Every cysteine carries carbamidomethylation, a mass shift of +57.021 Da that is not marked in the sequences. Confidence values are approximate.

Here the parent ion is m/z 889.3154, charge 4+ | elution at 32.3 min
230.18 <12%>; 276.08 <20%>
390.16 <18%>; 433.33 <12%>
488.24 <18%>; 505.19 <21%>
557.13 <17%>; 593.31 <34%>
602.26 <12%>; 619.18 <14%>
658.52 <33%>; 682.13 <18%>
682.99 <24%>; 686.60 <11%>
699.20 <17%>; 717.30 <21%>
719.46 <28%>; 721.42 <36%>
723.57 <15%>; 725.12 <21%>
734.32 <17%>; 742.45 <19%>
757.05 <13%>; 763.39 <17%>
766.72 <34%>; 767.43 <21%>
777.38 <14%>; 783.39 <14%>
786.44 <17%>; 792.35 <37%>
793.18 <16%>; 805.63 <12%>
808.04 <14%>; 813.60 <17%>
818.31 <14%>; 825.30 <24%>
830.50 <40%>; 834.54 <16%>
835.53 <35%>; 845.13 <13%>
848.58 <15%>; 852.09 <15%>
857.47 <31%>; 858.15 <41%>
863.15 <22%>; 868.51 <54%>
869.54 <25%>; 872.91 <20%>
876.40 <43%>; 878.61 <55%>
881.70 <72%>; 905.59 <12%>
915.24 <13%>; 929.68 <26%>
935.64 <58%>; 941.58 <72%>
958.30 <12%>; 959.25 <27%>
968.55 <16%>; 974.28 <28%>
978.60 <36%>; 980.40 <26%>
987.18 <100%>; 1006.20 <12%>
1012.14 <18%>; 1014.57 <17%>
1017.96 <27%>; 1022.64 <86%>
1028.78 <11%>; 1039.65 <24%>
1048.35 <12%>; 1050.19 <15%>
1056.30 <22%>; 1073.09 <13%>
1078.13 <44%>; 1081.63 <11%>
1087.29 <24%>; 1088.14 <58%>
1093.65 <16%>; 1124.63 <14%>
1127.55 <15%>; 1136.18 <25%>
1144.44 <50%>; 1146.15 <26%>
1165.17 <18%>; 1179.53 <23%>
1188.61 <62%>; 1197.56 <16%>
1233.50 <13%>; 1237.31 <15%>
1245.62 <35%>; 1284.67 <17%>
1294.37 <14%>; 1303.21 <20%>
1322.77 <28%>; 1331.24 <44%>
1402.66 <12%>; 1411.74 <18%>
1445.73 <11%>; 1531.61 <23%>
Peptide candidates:
1) CDNDNDCGDNSDEAGCSHSCSSNQFKCNSGR (99%)
Modifications: only the fixed ones
Mass error: +0.3 ppm
Matched intensity: 33%
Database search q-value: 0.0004
Protein: Prolow-density lipoprotein receptor-related protein 1 isoform X1 (LRP1, A0A6J0SDP0)
Position in protein: 1073-1103
Precursor neutral mass: 3553.232 Da
Identified fragments:
- b2+, 276.08
- b3+, 390.16
- y4+, 433.33
- b4-NH3+, 488.24
- b4+, 505.19
- y5+, 593.31
- b5-NH3+, 602.26
- b5+, 619.18
- y17+++, 658.52
- b6-NH3+, 717.30
- y6+, 721.42
- b6+, 734.32
- y13++, 766.72
- y22+++, 830.50
- y7+, 868.51
- y7+ 13C, 869.54
- y15++, 878.61
- y16++, 958.30
- y17++, 987.18
- y18++, 1022.64
- b9-H2O+, 1048.35
- y19++, 1087.29
- y20++, 1144.44
- y10+, 1197.56
- y11+, 1284.67
- y24++, 1331.24
- y13+, 1531.61

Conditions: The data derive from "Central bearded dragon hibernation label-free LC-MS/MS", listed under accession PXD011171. Organism: Pogona vitticeps. Digestion enzyme: trypsin. The experiment used Orbitrap Fusion Lumos as its mass spectrometer. Fragment m/z values are accurate only to about 0.5.